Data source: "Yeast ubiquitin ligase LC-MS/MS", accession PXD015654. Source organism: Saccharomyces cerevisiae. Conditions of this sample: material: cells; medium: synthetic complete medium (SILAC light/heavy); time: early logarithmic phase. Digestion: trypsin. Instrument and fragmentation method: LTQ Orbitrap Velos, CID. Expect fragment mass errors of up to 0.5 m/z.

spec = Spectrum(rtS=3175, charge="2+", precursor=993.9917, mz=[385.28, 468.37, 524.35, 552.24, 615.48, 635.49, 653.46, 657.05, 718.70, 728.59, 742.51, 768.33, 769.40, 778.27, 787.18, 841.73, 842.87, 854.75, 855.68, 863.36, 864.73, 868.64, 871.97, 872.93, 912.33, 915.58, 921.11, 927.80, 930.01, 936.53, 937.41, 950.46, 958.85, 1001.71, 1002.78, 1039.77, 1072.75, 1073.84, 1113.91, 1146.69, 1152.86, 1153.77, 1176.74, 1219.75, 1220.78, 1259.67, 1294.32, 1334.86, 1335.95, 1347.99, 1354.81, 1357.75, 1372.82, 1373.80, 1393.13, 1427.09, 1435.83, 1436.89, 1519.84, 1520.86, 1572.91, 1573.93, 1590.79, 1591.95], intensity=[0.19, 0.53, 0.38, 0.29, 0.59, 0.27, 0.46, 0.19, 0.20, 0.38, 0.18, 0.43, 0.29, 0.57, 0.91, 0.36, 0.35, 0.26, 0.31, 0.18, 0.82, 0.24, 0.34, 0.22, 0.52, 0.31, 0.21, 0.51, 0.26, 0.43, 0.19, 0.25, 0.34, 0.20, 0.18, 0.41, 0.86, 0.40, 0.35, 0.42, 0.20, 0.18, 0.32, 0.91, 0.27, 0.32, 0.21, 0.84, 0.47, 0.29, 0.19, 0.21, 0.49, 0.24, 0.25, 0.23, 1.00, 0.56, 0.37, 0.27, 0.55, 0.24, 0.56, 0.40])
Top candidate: DEGLHTDFAC[Carbamidomethyl]LLFAHLK (prob. 0.99)
Modifications: carbamidomethylation on C10 | Calculated monoisotopic mass: 1985.9669 Da | Mass error: +1.0 ppm | Measured neutral mass: 1985.969 Da
Explained peaks:
ion	m/z
y4	468.37
a5	524.35
b5	552.24
y5	615.48
b6-H2O	635.49
b6	653.46
y12^2	718.70
y6	728.59
b7	768.33
y13^2	787.18
y7	841.73
b15^2	864.73
b8	915.58
b16^2	921.11
y16^2	936.53
y8	1001.71
y9	1072.75
y9 13C	1073.84
b10	1146.69
y10	1219.75
y10 13C	1220.78
b11	1259.67
y11	1334.86
y11 13C	1335.95
b12-H2O	1354.81
b12	1372.82
b12 13C	1373.80
y12	1435.83
y12 13C	1436.89
b13	1519.84
b13 13C	1520.86
y13	1572.91
y13 13C	1573.93
b14	1590.79
b14 13C	1591.95